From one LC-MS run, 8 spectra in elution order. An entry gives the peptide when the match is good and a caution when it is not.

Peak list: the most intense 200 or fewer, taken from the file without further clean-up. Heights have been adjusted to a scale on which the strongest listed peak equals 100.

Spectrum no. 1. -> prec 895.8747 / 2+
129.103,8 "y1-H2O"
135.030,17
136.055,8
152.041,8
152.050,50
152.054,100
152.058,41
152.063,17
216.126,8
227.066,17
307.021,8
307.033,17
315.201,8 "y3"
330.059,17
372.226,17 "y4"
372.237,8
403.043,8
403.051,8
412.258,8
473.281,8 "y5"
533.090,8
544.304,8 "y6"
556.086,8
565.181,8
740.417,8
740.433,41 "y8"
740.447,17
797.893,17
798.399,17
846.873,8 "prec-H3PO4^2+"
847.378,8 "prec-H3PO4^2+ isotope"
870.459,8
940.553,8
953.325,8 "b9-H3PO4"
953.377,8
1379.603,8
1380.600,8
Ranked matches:
- S(ph)KGSDS(ph)EAEPVATGPAK 0.40
- S(ph)KGS(ph)DSEAEPVATGPAK 0.40
- SKGS(ph)DS(ph)EAEPVATGPAK 0.10
The doubt is over which residue is modified.

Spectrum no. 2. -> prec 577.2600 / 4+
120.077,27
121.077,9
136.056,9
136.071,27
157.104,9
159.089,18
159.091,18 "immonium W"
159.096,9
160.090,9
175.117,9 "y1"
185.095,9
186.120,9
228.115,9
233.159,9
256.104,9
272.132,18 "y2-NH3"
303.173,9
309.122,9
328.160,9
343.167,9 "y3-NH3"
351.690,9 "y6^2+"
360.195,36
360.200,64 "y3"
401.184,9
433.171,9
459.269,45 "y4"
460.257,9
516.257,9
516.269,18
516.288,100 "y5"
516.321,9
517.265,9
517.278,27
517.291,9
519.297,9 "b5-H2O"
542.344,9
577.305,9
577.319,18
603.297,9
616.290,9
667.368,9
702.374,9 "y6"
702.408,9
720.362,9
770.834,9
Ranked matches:
- LTGKHETSSM(ox)S(ph)DFSWGVANR 0.15
- LTGKHETSS(ph)M(ox)SDFSWGVANR 0.15
- LTGKHETS(ph)SM(ox)SDFSWGVANR 0.15
- LT(ph)GKHETSSM(ox)SDFSWGVANR 0.15
- none of these 0.40
The doubt is over which residue is modified.

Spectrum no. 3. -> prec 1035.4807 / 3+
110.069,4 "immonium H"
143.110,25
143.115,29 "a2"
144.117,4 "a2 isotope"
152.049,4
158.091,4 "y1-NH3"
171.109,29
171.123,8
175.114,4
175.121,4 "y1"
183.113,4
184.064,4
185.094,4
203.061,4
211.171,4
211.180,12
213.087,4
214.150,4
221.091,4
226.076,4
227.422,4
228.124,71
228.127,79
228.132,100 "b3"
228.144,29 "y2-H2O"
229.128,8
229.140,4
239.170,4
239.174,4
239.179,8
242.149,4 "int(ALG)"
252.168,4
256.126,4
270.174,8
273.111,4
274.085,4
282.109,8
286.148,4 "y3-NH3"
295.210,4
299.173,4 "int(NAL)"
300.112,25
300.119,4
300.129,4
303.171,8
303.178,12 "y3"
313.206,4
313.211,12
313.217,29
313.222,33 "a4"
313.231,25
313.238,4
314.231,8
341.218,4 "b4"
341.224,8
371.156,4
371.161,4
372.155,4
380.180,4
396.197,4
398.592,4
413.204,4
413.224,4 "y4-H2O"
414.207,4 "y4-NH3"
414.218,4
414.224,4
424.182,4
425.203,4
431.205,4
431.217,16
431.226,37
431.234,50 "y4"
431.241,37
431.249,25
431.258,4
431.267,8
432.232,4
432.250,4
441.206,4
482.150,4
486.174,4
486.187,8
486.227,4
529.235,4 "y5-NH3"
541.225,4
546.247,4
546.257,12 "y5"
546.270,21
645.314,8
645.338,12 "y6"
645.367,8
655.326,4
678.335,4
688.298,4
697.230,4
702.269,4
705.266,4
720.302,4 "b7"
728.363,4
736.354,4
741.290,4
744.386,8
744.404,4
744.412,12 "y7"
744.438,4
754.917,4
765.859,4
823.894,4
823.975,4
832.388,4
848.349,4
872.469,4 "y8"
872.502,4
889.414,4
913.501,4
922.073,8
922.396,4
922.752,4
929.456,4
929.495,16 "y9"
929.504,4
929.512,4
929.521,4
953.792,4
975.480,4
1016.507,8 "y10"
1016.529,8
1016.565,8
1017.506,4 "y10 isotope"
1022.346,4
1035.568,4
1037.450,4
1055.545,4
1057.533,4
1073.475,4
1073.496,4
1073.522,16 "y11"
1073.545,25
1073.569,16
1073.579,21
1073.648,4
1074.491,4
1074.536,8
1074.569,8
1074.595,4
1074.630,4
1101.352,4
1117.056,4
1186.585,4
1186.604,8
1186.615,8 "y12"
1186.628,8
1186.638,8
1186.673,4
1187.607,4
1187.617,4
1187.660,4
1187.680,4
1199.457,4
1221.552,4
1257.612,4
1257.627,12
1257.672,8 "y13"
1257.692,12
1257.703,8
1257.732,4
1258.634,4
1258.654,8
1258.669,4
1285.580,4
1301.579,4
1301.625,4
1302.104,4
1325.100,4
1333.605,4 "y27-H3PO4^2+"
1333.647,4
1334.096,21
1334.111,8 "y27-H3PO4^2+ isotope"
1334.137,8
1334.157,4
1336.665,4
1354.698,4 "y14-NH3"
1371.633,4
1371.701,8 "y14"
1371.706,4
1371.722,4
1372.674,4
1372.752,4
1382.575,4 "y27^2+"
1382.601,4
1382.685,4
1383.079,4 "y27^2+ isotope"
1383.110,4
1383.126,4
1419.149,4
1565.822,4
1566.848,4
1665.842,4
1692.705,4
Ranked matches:
- AVGLPS(ph)DADM(ox)GNSEVGHNALGSGQVVDQGAR 0.45
- AVGLPSDADM(ox)GNS(ph)EVGHNALGSGQVVDQGAR 0.45
The doubt is over which residue is modified.

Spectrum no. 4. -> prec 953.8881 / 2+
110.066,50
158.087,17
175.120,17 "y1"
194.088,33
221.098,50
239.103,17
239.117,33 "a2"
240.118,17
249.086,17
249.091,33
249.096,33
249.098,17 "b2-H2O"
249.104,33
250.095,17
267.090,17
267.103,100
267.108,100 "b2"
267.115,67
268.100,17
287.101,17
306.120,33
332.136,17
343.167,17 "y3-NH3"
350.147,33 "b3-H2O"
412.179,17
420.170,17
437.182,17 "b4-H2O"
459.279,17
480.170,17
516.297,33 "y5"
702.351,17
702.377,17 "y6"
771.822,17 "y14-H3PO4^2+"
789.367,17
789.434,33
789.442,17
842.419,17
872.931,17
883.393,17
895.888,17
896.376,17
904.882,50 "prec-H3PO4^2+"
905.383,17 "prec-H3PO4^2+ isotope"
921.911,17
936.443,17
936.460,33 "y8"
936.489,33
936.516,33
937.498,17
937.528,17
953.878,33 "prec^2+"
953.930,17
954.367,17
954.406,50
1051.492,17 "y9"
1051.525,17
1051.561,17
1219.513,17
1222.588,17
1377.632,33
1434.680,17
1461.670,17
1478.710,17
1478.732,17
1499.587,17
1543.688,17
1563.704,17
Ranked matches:
- HETSSM(ox)S(ph)DFSWGVANR 0.30
- HETS(ph)SM(ox)SDFSWGVANR 0.25
- HETSS(ph)M(ox)SDFSWGVANR 0.20
- HET(ph)SSM(ox)SDFSWGVANR 0.15
The doubt is over which residue is modified.

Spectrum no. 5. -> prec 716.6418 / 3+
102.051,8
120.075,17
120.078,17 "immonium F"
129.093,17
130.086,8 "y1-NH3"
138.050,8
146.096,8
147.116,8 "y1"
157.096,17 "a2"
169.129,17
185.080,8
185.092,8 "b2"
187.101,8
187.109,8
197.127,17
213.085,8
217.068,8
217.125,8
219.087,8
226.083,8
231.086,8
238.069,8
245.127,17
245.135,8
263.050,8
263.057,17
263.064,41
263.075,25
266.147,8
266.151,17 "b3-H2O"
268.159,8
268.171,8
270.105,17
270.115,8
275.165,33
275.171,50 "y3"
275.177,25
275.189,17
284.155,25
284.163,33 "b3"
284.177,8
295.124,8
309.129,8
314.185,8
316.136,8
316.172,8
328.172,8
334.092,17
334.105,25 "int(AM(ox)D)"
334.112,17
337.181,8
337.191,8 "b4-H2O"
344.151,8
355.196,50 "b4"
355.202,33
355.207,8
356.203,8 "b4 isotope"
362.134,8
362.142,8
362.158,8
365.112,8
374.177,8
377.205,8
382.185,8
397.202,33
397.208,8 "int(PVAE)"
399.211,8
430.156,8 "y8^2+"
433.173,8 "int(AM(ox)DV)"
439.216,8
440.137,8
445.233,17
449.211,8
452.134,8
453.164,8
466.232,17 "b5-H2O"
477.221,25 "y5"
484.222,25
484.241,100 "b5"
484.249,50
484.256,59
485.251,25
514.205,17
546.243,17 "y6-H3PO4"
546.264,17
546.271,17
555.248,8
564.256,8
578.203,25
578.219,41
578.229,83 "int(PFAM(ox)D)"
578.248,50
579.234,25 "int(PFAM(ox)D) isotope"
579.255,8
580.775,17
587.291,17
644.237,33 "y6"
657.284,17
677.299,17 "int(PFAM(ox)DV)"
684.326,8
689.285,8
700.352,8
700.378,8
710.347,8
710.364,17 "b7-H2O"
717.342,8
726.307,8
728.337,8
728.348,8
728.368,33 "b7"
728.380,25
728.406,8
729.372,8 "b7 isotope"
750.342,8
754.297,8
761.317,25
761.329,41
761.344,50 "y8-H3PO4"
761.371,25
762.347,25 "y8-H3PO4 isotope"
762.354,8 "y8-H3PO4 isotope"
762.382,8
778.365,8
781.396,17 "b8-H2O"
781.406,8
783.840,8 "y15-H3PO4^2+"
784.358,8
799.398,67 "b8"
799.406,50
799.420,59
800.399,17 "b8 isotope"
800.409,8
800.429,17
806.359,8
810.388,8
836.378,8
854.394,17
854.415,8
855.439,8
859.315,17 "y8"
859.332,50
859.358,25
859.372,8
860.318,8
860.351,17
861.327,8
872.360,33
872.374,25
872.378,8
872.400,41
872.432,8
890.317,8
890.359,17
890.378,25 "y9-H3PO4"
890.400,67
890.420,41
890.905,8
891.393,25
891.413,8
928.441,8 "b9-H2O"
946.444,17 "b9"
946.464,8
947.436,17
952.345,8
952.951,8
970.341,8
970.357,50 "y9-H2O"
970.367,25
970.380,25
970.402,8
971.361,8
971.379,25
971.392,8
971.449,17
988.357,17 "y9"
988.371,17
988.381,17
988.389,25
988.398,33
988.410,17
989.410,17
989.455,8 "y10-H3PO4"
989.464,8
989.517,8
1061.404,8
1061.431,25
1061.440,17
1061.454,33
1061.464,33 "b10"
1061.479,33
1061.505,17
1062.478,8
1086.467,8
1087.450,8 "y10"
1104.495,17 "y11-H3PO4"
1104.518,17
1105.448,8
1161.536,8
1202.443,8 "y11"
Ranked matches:
- SPVAEPFAM(ox)DVESQS(ph)SDGAK 0.65
- SPVAEPFAM(ox)DVESQSS(ph)DGAK 0.35
The doubt is over which residue is modified.

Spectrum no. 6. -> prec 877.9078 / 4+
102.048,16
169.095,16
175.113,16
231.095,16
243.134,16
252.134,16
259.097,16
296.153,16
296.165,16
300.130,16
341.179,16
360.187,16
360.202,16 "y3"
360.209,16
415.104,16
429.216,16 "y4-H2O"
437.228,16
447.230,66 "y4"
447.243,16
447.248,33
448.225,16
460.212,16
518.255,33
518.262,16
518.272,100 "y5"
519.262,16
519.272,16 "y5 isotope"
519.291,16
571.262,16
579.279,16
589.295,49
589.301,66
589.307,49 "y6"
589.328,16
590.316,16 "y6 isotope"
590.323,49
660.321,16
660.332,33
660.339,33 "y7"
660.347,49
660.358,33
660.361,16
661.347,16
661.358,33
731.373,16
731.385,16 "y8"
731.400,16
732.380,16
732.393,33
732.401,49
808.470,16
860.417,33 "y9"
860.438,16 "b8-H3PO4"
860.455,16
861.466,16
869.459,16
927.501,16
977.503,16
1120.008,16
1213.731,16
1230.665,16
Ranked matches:
- EAPPT(ph)PERPLAALSYASSDDEEELEAAAASGQR 0.45
- EAPPTPERPLAALS(ph)YASSDDEEELEAAAASGQR 0.05
- none of these 0.50
The doubt is over which residue is modified.

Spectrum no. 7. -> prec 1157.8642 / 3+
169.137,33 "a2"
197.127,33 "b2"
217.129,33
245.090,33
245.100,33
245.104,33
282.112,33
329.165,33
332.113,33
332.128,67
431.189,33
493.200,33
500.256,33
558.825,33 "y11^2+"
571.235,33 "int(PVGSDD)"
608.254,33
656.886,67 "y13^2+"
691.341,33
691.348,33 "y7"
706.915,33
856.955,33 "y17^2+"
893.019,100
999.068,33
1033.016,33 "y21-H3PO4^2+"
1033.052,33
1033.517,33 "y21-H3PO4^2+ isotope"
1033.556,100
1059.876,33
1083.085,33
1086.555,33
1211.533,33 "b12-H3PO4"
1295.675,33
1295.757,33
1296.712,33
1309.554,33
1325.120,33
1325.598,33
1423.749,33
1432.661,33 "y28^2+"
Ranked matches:
- VPM(ox)S(ph)PVGSDDEVPS(ph)DAEGDVPVVGIRPSGGAFR 0.45
- VPM(ox)SPVGS(ph)DDEVPS(ph)DAEGDVPVVGIRPSGGAFR 0.10
- none of these 0.45
The doubt is over which residue is modified.

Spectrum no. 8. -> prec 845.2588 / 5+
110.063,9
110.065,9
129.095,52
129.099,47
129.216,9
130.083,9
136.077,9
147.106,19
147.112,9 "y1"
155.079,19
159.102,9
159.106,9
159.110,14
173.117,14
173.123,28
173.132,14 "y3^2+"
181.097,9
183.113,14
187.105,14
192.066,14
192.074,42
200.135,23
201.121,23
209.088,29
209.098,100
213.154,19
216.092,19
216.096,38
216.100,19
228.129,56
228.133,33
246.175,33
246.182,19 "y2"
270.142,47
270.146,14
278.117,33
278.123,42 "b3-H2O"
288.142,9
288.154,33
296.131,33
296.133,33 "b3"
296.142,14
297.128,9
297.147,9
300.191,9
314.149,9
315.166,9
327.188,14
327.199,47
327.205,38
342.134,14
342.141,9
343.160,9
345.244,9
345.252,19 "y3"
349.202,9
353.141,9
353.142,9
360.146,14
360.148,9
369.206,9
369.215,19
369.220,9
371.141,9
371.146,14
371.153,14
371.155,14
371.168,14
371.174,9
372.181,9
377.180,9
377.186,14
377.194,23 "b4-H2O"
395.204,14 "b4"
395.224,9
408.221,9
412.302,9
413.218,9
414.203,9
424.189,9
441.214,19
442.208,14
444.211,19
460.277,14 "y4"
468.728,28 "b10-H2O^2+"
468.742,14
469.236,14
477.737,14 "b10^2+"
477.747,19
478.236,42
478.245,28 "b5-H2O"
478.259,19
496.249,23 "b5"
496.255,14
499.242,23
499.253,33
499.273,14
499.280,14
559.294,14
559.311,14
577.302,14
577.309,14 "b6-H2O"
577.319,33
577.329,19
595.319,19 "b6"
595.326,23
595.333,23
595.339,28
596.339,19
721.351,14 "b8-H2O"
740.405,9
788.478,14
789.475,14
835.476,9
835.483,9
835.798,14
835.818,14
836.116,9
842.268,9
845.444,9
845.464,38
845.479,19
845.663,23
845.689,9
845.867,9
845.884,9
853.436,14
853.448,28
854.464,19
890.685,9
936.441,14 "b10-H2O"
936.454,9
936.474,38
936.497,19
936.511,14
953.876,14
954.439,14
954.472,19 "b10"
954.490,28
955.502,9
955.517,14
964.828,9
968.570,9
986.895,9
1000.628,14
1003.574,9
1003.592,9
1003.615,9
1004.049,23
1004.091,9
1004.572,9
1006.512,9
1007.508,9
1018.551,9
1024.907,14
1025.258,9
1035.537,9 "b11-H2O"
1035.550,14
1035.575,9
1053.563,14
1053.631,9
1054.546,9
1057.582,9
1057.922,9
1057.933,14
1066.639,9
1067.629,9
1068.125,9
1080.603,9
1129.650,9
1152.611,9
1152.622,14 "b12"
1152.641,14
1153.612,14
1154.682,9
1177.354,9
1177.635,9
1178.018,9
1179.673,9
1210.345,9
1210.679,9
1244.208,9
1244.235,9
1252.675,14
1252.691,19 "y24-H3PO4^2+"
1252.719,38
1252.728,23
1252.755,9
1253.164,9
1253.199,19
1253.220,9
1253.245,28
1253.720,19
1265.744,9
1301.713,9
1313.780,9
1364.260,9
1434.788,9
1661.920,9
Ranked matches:
- AHSVTVSGNTVVINIKPGSEKPEASGLRPTDIVS(ph)QLDVVK 0.35
- AHSVTVS(ph)GNTVVINIKPGSEKPEASGLRPTDIVSQLDVVK 0.15
- AHSVTVSGNTVVINIKPGS(ph)EKPEASGLRPTDIVSQLDVVK 0.15
- AHSVTVSGNT(ph)VVINIKPGSEKPEASGLRPTDIVSQLDVVK 0.10
- none of these 0.25
The doubt is over which residue is modified.

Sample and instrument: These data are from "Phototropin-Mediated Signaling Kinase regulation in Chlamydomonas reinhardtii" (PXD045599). Material from Chlamydomonas reinhardtii was analysed. The peptides come from proteins digested with trypsin. MS used: TripleTOF 5600.